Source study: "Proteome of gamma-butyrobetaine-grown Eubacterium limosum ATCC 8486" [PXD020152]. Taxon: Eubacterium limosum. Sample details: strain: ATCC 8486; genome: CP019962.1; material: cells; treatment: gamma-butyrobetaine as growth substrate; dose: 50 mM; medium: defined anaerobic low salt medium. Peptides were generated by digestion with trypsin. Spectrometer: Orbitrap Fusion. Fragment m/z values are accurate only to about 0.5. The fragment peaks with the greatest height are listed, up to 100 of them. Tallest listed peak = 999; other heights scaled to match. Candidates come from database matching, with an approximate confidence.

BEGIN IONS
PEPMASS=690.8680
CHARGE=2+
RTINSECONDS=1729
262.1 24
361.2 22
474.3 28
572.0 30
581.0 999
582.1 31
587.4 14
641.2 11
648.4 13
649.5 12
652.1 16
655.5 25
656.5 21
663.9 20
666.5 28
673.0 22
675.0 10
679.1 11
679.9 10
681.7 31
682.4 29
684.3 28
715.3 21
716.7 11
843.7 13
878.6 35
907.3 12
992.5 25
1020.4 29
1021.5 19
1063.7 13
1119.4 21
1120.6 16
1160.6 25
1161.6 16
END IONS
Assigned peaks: 262.1 [y2 +SR], 361.2 [y3 +V], 474.3 [y4 +I], 587.4 [y5 +I], 715.3 [y6 +Q], 878.6 [y7 +Y], 1160.6 [y10 +PAN], 581.0 [y10^2+], 1020.4 [b9], 1119.4 [b10 +V], 1021.5 [b9 13C], 1120.6 [b10 13C], 1161.6 [y10 13C]
Candidate sequences:
* GYPANYQIIVSR: 0.99
Calculated monoisotopic mass: 1379.7197 Da
Error: +1.2 ppm
Cleavages seen: 7 of 11
Neutral mass: 1379.721 Da
Order not shown by the fragments: G1-Y2, P3-N5, S11-R12